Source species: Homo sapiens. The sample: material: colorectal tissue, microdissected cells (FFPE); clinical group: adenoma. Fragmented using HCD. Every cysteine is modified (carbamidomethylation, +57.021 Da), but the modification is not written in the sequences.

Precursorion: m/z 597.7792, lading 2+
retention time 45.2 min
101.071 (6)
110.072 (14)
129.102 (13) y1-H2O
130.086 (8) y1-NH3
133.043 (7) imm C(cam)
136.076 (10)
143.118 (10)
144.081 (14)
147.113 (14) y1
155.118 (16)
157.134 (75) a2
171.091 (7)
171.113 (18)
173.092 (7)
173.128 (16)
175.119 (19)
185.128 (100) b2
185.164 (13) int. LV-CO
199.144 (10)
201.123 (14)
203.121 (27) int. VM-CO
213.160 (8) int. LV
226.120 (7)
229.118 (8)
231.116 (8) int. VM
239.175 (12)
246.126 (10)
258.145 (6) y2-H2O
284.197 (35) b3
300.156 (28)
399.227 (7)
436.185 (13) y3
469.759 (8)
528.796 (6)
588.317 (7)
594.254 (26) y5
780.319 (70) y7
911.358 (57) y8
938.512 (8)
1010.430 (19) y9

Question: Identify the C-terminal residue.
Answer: K (lysine).

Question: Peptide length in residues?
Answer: Peptide length = 11 residues.

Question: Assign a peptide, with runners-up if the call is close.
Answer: ALVMGEGTCEK (prob. 99%)

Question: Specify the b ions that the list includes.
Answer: b2 and b3.

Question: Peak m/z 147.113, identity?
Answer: For m/z 147.113, the assignment is y1: the last residue (K), charge 1+.

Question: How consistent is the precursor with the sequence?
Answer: The m/z calculates to 597.7783, so the error is +1.5 ppm.